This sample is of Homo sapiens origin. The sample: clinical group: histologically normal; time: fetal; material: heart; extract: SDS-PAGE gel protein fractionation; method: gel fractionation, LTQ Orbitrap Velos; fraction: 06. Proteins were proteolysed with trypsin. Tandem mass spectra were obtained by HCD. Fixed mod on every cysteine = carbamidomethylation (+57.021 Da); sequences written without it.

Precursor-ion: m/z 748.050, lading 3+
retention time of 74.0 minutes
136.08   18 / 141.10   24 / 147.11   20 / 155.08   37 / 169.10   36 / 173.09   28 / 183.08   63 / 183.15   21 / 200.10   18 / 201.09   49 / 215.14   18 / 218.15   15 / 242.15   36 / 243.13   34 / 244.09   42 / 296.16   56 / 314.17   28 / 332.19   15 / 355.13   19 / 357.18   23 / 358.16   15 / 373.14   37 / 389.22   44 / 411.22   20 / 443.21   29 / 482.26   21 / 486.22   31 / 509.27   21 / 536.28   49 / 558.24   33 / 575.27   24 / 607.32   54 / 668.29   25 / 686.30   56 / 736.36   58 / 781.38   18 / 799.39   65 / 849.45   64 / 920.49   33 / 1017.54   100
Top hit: [Acetyl]-GTLEDQIIQANPALEAFGNAK [99%]
PTMs: acetylation on the N-terminus
Elemental formula: C98H156N26O34
Calculated monoisotopic mass: 2241.1277 Da
Share of listed intensity explained: 93%
Peak identities:
| m/z | ion |
|---|---|
| 147.11 | y1 +K |
| 218.15 | y2 +A |
| 332.19 | y3 +N |
| 389.22 | y4 +G |
| 536.28 | y5 +F |
| 607.32 | y6 +A |
| 736.36 | y7 +E |
| 849.45 | y8 +L |
| 920.49 | y9 +A |
| 1017.54 | y10 +P |
| 509.27 | y10++ |
| 201.09 | b2 +[Acetyl]-GT |
| 314.17 | b3 +L |
| 443.21 | b4 +E |
| 558.24 | b5 +D |
| 686.30 | b6 +Q |
| 799.39 | b7 +I |
| 183.08 | b2-H2O |
| 296.16 | b3-H2O |
| 668.29 | b6-H2O |
| 781.38 | b7-H2O |
| 173.09 | a2 |
| 141.10 | internal PA-CO |
| 169.10 | internal PA |
| 200.10 | internal QA |
| 215.14 | internal TL |
| 242.15 | internal QI |
| 243.13 | internal LE |
| 244.09 | internal DQ |
| 355.13 | internal EDQ-H2O |
| 357.18 | internal DQI |
| 358.16 | internal LED |
| 373.14 | internal EDQ |
| 411.22 | internal PALE |
| 482.26 | internal PALEA |
| 486.22 | internal LEDQ |